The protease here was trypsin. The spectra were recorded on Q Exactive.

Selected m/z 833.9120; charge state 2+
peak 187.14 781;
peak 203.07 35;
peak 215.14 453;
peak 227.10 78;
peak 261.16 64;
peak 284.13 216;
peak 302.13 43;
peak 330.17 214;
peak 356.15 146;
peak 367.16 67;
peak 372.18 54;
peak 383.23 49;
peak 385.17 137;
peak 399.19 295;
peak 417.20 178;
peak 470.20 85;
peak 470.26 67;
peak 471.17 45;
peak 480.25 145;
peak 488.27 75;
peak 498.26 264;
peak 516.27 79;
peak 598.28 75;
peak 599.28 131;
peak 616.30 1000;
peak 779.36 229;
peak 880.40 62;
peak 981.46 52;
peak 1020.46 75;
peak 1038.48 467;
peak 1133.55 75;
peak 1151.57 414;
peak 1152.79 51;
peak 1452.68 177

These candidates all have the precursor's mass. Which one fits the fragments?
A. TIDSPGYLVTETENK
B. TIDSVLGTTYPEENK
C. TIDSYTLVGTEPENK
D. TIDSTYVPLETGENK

TIDSVLGTTYPEENK, listed as B.

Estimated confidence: 99%
Fragment matches: [(187.14, "a2"), (203.07, "int(DS)"), (215.14, "b2"), (227.10, "int(PE)"), (261.16, "y2"), (284.13, "int(DSV-H2O)"), (302.13, "int(DSV)"), (330.17, "b3"), (356.15, "int(PEE)"), (372.18, "y3-H2O"), (399.19, "b4-H2O"), (417.20, "b4"), (488.27, "a5"), (498.26, "b5-H2O"), (516.27, "b5"), (598.28, "y5-H2O"), (616.30, "y5"), (779.36, "y6"), (880.40, "y7"), (981.46, "y8"), (1020.46, "y9-H2O"), (1038.48, "y9"), (1133.55, "y10-H2O"), (1151.57, "y10"), (1452.68, "y13")]